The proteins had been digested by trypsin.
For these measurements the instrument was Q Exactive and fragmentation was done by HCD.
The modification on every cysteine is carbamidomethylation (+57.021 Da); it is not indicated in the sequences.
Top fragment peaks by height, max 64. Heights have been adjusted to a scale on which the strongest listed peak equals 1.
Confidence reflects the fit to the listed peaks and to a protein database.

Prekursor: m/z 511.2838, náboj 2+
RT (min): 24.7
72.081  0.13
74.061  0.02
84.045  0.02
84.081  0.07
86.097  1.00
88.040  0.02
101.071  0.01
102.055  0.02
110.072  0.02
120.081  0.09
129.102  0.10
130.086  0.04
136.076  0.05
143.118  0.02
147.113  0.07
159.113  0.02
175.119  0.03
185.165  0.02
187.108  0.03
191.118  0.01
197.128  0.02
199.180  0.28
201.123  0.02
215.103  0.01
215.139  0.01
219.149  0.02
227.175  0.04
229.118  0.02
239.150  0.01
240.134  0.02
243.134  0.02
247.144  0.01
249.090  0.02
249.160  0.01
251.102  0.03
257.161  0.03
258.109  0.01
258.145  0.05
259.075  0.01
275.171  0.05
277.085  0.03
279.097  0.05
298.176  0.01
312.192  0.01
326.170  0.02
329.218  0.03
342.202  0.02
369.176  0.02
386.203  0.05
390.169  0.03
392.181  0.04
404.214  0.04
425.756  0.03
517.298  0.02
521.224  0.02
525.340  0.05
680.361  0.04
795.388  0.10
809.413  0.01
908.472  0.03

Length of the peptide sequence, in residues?
8 residues long.

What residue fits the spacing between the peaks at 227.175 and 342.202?
A gap of 115.027 fits aspartate (D), residue mass 115.027.

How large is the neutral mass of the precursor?
It is 1020.553 Da, since (m/z − 1.00728) × 2 gives that value.

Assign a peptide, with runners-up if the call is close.
IIDYIEQK
Estimated confidence: secure

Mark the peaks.
y1: 147.113
y2: 275.171
y3: 404.214
y4: 517.298
y5: 680.361
y6: 795.388
y7: 908.472
b2: 227.175
b3: 342.202
y1-H2O: 129.102
y1-NH3: 130.086
y2-H2O: 257.161
y2-NH3: 258.145
y3-H2O: 386.203
a2: 199.180
int ID-CO: 201.123
int IE-CO: 215.139
int ID: 229.118
int IE: 243.134
int DY-CO: 251.102
int EQ: 258.109
int DY: 279.097
int IDY: 392.181
int DYIE: 521.224
immonium E-H2O: 84.045
immonium K-NH3: 84.081
immonium L/I: 86.097
immonium D: 88.040
immonium Q: 101.071
immonium E: 102.055
immonium Y: 136.076

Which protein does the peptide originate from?
Leucine--tRNA ligase (leuS, A3DEU0, Acetivibrio thermocellus), residues 401 to 408.

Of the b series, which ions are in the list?
b2 and b3.

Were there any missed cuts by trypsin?
No.

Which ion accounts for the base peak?
Ion immonium L/I is the peak at m/z 86.097: the immonium ion of leucine or isoleucine.